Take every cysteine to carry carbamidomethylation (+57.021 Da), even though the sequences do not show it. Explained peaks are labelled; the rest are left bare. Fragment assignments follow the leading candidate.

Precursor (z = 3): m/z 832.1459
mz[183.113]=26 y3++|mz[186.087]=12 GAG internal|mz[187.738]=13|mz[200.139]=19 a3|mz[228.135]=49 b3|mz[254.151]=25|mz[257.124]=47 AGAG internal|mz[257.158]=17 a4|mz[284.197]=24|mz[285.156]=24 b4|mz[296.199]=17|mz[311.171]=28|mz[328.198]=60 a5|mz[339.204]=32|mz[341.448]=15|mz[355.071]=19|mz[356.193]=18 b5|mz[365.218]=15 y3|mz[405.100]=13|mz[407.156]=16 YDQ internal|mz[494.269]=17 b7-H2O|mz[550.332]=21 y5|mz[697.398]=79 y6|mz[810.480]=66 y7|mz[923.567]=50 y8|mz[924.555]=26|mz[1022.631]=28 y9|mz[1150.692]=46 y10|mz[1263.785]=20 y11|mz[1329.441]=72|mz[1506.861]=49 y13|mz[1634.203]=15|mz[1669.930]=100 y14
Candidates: {"GVAGAGVLSIYDQLQVLLFGKAFK": "90%"}
Modifications: none | Monoisotopic mass: 2493.3995 Da | Cleavages seen: 13 of 23 | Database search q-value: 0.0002 | Protein's organism: Verticillium dahliae

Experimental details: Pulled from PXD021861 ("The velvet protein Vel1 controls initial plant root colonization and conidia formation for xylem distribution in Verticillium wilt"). Sample: Verticillium dahliae JR2. The protease used was trypsin. Acquired on Q Exactive HF. Fragments with a clear isotope pattern were recalculated as singly charged ions.